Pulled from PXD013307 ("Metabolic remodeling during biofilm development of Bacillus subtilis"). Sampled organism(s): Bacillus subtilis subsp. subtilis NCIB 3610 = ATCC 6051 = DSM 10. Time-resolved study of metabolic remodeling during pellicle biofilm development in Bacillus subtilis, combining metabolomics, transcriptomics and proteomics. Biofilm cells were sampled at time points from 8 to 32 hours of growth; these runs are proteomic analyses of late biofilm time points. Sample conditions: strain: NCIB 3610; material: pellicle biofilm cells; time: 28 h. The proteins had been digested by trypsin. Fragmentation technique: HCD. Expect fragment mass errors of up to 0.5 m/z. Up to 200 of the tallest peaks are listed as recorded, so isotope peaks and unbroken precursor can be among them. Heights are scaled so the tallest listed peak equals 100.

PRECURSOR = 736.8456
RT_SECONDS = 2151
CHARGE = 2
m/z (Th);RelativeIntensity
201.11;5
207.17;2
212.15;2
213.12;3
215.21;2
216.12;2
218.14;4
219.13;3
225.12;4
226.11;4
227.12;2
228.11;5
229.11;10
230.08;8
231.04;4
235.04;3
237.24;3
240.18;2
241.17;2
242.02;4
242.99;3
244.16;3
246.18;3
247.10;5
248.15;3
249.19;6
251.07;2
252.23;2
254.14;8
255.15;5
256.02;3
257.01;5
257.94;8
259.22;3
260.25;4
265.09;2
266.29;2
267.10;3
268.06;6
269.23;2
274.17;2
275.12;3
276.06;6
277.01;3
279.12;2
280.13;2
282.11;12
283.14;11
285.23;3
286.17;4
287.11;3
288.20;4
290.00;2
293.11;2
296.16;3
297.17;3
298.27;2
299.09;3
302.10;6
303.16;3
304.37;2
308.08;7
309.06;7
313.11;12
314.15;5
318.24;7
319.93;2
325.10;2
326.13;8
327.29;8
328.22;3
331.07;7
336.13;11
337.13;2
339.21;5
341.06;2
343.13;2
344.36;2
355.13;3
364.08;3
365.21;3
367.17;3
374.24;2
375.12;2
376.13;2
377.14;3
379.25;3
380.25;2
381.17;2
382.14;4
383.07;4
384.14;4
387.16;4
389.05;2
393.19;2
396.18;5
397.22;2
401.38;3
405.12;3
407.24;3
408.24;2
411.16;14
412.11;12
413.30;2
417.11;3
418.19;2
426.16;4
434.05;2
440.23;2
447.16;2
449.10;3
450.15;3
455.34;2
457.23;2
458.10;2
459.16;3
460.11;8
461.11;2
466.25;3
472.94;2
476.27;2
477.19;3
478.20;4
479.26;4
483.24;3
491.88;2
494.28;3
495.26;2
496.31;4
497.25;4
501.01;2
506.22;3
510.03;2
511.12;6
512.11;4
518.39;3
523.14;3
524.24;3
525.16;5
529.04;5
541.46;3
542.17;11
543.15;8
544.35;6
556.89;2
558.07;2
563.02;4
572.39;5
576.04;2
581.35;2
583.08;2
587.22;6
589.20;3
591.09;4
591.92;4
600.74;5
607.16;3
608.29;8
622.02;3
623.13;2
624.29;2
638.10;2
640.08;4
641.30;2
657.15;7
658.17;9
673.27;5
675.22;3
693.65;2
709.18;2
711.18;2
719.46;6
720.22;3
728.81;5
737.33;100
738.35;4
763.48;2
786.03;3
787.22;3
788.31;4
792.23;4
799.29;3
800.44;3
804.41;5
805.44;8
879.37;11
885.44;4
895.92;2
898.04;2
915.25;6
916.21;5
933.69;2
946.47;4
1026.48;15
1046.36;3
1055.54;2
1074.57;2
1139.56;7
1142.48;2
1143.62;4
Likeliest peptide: WSGPLQFDHEEK [0.99]
Precursor error: +2.3 ppm; Matched intensity: 6%; Bonds covered: 7 of 11; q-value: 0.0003; Protein match: Isochorismate synthase DhbC (dhbC, P45744)
Fragment ions:
* 246.18 = a2+
* 274.17 = b2+
* 276.06 = y2+
* 313.11 = b3-H2O+
* 331.07 = b3+
* 405.12 = y3+
* 542.17 = y4+
* 657.15 = y5+
* 804.41 = y6+
* 1142.48 = y9+